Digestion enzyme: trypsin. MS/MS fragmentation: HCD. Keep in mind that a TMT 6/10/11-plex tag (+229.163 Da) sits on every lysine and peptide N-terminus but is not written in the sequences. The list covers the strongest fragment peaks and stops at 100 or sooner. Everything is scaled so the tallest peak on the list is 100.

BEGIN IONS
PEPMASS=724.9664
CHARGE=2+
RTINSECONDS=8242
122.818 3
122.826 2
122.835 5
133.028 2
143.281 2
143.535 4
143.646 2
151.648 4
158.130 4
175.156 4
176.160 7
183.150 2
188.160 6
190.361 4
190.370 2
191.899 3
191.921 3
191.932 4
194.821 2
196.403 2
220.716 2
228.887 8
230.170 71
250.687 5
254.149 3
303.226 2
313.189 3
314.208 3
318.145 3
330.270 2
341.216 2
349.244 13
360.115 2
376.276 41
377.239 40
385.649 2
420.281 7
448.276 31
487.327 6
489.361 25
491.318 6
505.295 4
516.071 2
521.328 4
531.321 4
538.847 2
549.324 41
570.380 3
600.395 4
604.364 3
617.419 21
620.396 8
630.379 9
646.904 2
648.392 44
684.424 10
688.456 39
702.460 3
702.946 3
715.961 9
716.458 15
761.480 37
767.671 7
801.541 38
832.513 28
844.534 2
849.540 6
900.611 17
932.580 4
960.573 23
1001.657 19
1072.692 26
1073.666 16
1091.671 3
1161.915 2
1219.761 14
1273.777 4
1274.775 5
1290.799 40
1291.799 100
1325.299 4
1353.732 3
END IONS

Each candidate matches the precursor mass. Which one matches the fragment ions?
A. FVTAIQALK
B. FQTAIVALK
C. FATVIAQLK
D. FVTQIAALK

C, that is, FATVIAQLK. The number of matched b and y ions is 10 for A, 7 for B, 16 for C and 6 for D.

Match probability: 0.99
Peak assignments: 230.170 -> intact tag | 313.189 -> internal-IAQ | 314.208 -> internal-TVI | 349.244 -> a1 | 376.276 -> y1 | 377.239 -> b1 | 420.281 -> a2 | 448.276 -> b2 | 489.361 -> y2 | 521.328 -> a3 | 549.324 -> b3 | 600.395 -> y3-NH3 | 617.419 -> y3 | 620.396 -> a4 | 630.379 -> b4-H2O | 648.392 -> b4 | 688.456 -> y4 | 715.961 -> p-H2O^2 | 716.458 -> p-NH3^2 | 761.480 -> b5 | 801.541 -> y5 | 832.513 -> b6 | 900.611 -> y6 | 932.580 -> a7 | 960.573 -> b7 | 1001.657 -> y7 | 1072.692 -> y8 | 1073.666 -> b8